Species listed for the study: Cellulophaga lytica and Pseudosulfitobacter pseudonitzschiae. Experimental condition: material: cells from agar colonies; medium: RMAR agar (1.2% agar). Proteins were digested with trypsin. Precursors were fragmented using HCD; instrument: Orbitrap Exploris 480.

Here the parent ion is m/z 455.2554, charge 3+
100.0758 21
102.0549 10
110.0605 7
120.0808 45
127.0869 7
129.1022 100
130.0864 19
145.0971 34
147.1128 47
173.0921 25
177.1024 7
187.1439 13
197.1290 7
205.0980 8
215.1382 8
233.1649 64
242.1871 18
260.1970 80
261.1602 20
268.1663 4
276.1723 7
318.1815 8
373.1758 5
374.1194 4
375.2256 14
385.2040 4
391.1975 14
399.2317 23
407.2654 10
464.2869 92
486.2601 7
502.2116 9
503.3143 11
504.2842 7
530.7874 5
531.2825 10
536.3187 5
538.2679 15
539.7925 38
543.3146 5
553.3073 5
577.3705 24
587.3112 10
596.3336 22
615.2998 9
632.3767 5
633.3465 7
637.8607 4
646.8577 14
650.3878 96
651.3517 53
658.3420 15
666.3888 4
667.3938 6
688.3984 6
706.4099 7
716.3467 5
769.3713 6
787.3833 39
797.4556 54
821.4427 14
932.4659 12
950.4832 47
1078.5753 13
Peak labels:
- 147.1128: y1
- 260.1970: y2
- 407.2654: y3
- 464.2869: y4
- 577.3705: y5
- 706.4099: y6
- 821.4427: y7
- 950.4832: y8
- 1078.5753: y9
- 539.7925: y9^2
- 596.3336: y10^2
- 646.8577: y11^2
- 173.0921: b2
- 543.3146: b5
- 658.3420: b6
- 787.3833: b7
- 129.1022: y1-18
- 130.0864: y1-17
- 242.1871: y2-18
- 688.3984: y6-18
- 932.4659: y8-18
- 530.7874: y9-18^2
- 531.2825: y9-17^2
- 268.1663: b3-18
- 769.3713: b7-18
- 145.0971: a2
- 177.1024: int(GF-28)
- 187.1439: int(TL-28)
- 197.1290: int(TL-18)
- 205.0980: int(GF)
- 215.1382: int(TL)
- 233.1649: int(FI-28)
- 261.1602: int(FI)
- 318.1815: int(IGF)
- 374.1194: int(EDE)
- 502.2116: int(KEDE)
- 102.0549: immonium E
- 120.0808: immonium F
Best hit: ATLKEDEIGFIK - very high
Calculated mass: 1362.7395 Da
Intensity explained: 69%
Cleavages seen: 11 of 11
Peptide ends: one end was not made by the enzyme